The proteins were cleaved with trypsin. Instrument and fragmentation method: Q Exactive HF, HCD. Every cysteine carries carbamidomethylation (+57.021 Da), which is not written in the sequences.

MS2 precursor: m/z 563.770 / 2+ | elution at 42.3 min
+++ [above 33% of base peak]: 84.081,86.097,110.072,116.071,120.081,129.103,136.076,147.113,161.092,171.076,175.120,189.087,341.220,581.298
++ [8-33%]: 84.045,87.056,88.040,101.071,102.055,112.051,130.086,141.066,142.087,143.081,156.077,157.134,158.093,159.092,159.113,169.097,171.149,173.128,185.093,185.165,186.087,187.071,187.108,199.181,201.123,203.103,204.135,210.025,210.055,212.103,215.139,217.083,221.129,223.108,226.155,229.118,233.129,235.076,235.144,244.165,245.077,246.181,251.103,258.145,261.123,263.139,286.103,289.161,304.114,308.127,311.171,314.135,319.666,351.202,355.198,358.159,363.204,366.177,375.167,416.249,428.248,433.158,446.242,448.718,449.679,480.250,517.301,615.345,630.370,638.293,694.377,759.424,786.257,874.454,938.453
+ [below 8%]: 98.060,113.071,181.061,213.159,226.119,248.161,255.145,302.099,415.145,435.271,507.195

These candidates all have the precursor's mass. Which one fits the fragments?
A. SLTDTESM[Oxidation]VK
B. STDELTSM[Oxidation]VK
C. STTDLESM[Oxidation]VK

The answer is STDELTSM[Oxidation]VK, option B.

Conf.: confident
Peaks accounted for:
84.045: E-H2O immonium
84.081: K-NH3 immonium
86.097: L/I immonium
88.040: D immonium
102.055: E immonium
129.103: y1-H2O
130.086: y1-NH3
147.113: y1
161.092: a2
171.076: b2-H2O
189.087: b2
246.181: y2
286.103: b3-H2O
304.114: b3
358.159: int(DEL)
415.145: b4-H2O
416.249: y4-CH4SO
433.158: b4
480.250: y4
517.301: y5-CH4SO
581.298: y5
694.377: y6
759.424: y7-CH4SO
874.454: y8-CH4SO
938.453: y8